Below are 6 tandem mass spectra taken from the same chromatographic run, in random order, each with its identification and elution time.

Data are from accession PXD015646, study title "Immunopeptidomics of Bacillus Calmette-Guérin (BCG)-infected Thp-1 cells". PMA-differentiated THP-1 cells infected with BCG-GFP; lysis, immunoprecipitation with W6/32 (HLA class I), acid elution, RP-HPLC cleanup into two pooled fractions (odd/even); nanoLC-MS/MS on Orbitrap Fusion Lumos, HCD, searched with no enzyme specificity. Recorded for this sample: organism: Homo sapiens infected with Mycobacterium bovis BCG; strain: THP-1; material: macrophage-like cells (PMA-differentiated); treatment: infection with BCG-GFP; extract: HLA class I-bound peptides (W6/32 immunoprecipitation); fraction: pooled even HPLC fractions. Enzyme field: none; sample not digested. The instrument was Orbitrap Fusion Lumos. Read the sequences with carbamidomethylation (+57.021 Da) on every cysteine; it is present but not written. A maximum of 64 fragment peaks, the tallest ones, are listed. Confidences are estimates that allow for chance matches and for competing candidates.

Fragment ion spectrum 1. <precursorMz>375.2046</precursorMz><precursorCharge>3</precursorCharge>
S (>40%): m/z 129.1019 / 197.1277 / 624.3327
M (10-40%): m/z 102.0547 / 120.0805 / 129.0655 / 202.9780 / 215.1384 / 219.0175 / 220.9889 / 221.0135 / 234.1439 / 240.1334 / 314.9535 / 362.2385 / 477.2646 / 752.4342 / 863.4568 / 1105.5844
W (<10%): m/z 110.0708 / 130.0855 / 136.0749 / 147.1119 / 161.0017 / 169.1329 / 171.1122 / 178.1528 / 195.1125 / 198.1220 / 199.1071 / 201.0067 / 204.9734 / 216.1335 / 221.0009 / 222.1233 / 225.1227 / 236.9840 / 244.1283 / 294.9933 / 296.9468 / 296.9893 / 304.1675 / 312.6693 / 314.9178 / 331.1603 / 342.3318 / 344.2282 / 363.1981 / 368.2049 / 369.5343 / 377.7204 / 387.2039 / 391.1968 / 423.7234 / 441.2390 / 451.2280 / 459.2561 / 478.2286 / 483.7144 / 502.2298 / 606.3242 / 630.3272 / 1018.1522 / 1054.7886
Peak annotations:
- y1, 147.1119
- y2, 234.1439
- y3, 362.2385
- y4, 477.2646
- y5, 624.3327
- y5^2+, 312.6693
- y6, 752.4342
- y7^2+, 441.2390
- y1-18, 129.1019
- y1-17, 130.0855
- y2-18, 216.1335
- y3-18, 344.2282
- y4-18, 459.2561
- y5-18, 606.3242
- y6-17^2+, 368.2049
- y7-18, 863.4568
- b2-18, 225.1227
- a1, 102.0547
- a2, 215.1384
- internal DKS, 331.1603
- internal KFD, 391.1968
- internal FDKS, 478.2286
- imm F, 120.0805
Assignment: EIEKFDKSK [0.99]
RT (min): 24.5

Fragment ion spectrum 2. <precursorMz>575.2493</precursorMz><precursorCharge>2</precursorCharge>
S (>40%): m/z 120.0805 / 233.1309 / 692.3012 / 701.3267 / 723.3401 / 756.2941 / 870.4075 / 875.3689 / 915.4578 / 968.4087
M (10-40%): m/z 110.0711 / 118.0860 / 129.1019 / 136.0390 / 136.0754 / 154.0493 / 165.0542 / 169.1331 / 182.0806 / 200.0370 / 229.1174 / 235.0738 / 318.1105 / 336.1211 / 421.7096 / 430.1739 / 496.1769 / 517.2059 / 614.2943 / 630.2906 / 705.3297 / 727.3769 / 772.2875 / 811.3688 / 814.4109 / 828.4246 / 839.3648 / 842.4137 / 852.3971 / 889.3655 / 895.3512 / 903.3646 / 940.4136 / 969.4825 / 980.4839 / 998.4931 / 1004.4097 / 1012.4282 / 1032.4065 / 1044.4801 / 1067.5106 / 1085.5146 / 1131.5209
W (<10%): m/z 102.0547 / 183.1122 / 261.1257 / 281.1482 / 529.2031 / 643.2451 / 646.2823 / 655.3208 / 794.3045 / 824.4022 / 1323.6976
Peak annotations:
- y1, 118.0860
- y5, 646.2823
- y7, 889.3655
- b2, 261.1257
- b6, 756.2941
- b7, 903.3646
- b8, 1032.4065
- y2-18, 229.1174
- b6-64, 692.3012
- b7-64, 839.3648
- b8-64, 968.4087
- a2, 233.1309
- a7, 875.3689
- a8, 1004.4097
- internal NEHD, 496.1769
- internal EHDF, 529.2031
- imm E, 102.0547
- imm H, 110.0711
- imm F, 120.0805
Assignment: M[+15.9949]LNEHDFEV [0.99]
RT (min): 54.9

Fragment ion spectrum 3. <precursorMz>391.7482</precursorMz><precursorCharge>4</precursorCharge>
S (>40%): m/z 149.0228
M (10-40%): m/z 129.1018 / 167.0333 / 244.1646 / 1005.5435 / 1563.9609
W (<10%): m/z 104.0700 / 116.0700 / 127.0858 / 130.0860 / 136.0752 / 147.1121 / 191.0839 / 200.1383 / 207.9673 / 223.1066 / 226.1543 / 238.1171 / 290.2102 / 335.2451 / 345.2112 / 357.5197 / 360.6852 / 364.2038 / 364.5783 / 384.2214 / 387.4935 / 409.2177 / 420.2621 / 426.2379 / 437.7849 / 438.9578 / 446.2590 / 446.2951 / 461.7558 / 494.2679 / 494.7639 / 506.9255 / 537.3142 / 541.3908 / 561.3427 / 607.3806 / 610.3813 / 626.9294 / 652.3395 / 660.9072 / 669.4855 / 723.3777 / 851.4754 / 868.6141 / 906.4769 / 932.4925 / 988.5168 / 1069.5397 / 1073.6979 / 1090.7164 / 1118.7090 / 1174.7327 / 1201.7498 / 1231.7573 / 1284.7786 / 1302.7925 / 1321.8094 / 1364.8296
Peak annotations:
- y1, 147.1121
- y2, 244.1646
- y3, 345.2112
- y4, 446.2590
- y11, 1364.8296
- b2, 200.1383
- b7, 868.6141
- b7^3+, 290.2102
- b9, 1118.7090
- b10^2+, 610.3813
- b11^2+, 660.9072
- y1-18, 129.1018
- y1-17, 130.0860
- y2-18, 226.1543
- b10-18, 1201.7498
- b11-18, 1302.7925
- a9, 1090.7164
- prec-17^4+, 387.4935
- prec, 1563.9609
- imm Y, 136.0752
Assignment: AKKRKKKSYTTPK [0.99]
RT (min): 20.3

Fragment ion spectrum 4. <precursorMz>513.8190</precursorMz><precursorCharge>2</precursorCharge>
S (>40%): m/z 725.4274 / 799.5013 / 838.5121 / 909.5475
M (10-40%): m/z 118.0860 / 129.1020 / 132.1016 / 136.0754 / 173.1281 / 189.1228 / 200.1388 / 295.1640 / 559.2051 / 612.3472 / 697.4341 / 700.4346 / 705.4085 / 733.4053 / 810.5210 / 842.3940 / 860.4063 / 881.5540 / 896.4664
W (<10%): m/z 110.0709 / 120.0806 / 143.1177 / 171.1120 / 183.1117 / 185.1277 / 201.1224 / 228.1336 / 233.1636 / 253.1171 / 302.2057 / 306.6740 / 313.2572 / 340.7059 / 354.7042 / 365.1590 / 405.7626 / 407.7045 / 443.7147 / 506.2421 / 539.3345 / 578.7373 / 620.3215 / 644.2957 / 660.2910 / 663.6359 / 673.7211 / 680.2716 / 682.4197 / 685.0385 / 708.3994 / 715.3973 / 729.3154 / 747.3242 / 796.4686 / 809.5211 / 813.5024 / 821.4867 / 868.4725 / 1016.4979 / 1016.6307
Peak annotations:
- y1, 118.0860
- y2, 189.1228
- y3, 302.2057
- y6, 700.4346
- y7, 799.5013
- b2, 228.1336
- b5, 612.3472
- b5^2+, 306.6740
- b6, 725.4274
- b7, 838.5121
- b8, 909.5475
- y2-18, 171.1120
- y6-18, 682.4197
- b6-17, 708.3994
- b6-17^2+, 354.7042
- b7-17, 821.4867
- a2, 200.1388
- a6, 697.4341
- a7, 810.5210
- a8, 881.5540
- internal LA, 185.1277
Assignment: NLVRELLAV [0.99]
RT (min): 78.1

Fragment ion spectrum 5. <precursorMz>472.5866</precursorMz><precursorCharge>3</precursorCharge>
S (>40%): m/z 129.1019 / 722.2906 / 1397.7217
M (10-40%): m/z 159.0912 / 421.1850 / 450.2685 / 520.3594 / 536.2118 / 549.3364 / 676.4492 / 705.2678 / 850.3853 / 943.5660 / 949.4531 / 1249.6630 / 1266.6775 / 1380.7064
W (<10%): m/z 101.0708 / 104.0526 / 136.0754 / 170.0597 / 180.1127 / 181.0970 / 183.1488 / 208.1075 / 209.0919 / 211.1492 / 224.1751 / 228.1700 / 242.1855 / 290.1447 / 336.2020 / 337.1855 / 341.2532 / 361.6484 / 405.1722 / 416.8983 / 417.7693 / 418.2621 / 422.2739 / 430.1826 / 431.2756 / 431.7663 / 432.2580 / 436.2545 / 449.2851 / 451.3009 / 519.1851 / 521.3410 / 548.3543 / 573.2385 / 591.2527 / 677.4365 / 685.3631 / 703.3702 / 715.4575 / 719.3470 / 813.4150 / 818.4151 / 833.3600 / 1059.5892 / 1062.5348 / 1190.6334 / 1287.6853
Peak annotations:
- y3, 421.1850
- y4, 536.2118
- y5, 722.2906
- y5^2+, 361.6484
- y6, 850.3853
- y7, 949.4531
- y8, 1062.5348
- y9, 1190.6334
- y10, 1287.6853
- y4-17, 519.1851
- y5-17, 705.2678
- y6-17, 833.3600
- b2-18, 208.1075
- b2-17, 209.0919
- b3-18, 336.2020
- b3-17, 337.1855
- b4-18, 449.2851
- b4-17, 450.2685
- b5-18, 548.3543
- b5-17, 549.3364
- b6-18, 676.4492
- b6-17, 677.4365
- b7-18^2+, 431.7663
- b7-17^2+, 432.2580
- b10-17, 1249.6630
- a1, 101.0708
- internal VK, 228.1700
- internal KI, 242.1855
- internal KIV, 341.2532
- internal WDRD, 573.2385
- imm M, 104.0526
- imm W, 159.0912
Assignment: QPKIVKWDRDM [0.99]
RT (min): 38.4

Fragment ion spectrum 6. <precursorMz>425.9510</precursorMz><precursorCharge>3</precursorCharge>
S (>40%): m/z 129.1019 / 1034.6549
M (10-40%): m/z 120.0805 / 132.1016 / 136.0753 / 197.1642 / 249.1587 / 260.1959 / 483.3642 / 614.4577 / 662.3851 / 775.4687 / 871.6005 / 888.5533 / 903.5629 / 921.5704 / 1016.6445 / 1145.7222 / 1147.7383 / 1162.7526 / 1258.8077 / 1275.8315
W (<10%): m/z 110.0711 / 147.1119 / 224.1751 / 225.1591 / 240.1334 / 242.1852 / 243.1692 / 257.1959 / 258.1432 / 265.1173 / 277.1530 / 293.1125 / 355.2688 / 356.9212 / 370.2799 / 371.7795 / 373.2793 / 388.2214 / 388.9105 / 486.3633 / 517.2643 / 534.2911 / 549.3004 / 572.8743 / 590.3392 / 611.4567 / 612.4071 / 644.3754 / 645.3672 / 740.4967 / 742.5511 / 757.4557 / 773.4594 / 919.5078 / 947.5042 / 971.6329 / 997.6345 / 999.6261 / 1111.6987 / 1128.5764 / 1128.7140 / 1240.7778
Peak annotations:
- y1, 132.1016
- y2, 260.1959
- y3, 373.2793
- y4, 486.3633
- y5, 614.4577
- y6, 742.5511
- y6^2+, 371.7795
- y7, 871.6005
- y8, 1034.6549
- y9, 1147.7383
- b2, 242.1852
- b4, 534.2911
- b5, 662.3851
- b7, 903.5629
- b8, 1016.6445
- b9^2+, 572.8743
- y2-17, 243.1692
- y3-18, 355.2688
- b2-18, 224.1751
- b2-17, 225.1591
- b3-17, 388.2214
- b4-17, 517.2643
- b5-18, 644.3754
- b6-17, 773.4594
- b8-17, 999.6261
- prec, 1275.8315
- internal EK-18, 240.1334
- internal LY-28, 249.1587
- internal KK, 257.1959
- internal EK, 258.1432
- internal YE-28, 265.1173
- internal LY, 277.1530
- internal YE, 293.1125
- internal KKL, 370.2799
- internal KKLL, 483.3642
- internal YEKK, 549.3004
- imm Y, 136.0753
Assignment: KLYEKKLLKL [0.99]
RT (min): 35.9